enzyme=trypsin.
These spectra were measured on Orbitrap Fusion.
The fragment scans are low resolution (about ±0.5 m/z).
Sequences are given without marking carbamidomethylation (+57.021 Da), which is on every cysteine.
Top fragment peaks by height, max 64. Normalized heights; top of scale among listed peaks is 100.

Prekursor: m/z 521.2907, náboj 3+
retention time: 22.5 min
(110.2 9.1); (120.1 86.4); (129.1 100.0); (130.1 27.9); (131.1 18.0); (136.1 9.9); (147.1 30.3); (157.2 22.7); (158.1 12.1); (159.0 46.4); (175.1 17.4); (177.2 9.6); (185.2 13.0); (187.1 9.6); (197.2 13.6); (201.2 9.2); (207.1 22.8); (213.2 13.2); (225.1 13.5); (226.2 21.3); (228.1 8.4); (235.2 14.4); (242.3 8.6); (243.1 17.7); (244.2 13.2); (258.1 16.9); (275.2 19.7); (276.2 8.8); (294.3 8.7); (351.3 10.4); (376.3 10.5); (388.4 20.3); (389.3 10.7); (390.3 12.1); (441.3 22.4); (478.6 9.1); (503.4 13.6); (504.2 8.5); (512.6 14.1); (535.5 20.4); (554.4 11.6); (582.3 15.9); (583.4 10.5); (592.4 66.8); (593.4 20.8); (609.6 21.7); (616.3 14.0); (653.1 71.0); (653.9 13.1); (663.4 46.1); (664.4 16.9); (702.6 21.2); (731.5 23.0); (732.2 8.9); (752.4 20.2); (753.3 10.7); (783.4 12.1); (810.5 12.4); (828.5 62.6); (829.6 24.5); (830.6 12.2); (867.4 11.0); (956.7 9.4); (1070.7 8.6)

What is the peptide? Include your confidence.
TGVSFNKPDIDIKK [very high, 99%]

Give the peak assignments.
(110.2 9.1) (unassigned); (120.1 86.4) (immonium F); (129.1 100.0) (y1-H2O); (130.1 27.9) (unassigned); (131.1 18.0) (unassigned); (136.1 9.9) (unassigned); (147.1 30.3) (y1); (157.2 22.7) (unassigned); (158.1 12.1) (unassigned); (159.0 46.4) (b2); (175.1 17.4) (unassigned); (177.2 9.6) (unassigned); (185.2 13.0) (unassigned); (187.1 9.6) (unassigned); (197.2 13.6) (unassigned); (201.2 9.2) (unassigned); (207.1 22.8) (unassigned); (213.2 13.2) (unassigned); (225.1 13.5) (unassigned); (226.2 21.3) (unassigned); (228.1 8.4) (unassigned); (235.2 14.4) (unassigned); (242.3 8.6) (unassigned); (243.1 17.7) (unassigned); (244.2 13.2) (unassigned); (258.1 16.9) (unassigned); (275.2 19.7) (y2); (276.2 8.8) (unassigned); (294.3 8.7) (unassigned); (351.3 10.4) (unassigned); (376.3 10.5) (unassigned); (388.4 20.3) (y3); (389.3 10.7) (unassigned); (390.3 12.1) (unassigned); (441.3 22.4) (unassigned); (478.6 9.1) (unassigned); (503.4 13.6) (y4); (504.2 8.5) (unassigned); (512.6 14.1) (unassigned); (535.5 20.4) (unassigned); (554.4 11.6) (unassigned); (582.3 15.9) (unassigned); (583.4 10.5) (unassigned); (592.4 66.8) (unassigned); (593.4 20.8) (unassigned); (609.6 21.7) (y10^2+); (616.3 14.0) (y5); (653.1 71.0) (y11^2+); (653.9 13.1) (unassigned); (663.4 46.1) (unassigned); (664.4 16.9) (unassigned); (702.6 21.2) (y12^2+); (731.5 23.0) (y6); (732.2 8.9) (unassigned); (752.4 20.2) (unassigned); (753.3 10.7) (unassigned); (783.4 12.1) (unassigned); (810.5 12.4) (unassigned); (828.5 62.6) (y7); (829.6 24.5) (y7 isotope); (830.6 12.2) (unassigned); (867.4 11.0) (unassigned); (956.7 9.4) (y8); (1070.7 8.6) (y9)

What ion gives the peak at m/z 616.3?
Ion y5 is the peak at m/z 616.3: the last 5 residues (IDIKK), charge 1+.

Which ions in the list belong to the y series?
y1, y2, y3, y4, y5, y6, y7, y8, y9, y10, y11 and y12.

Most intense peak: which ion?
The ion observed at m/z 129.1 is y1-H2O. It represents the last residue (K), charge 1+ after loss of water.

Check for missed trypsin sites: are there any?
missed=1; after K13.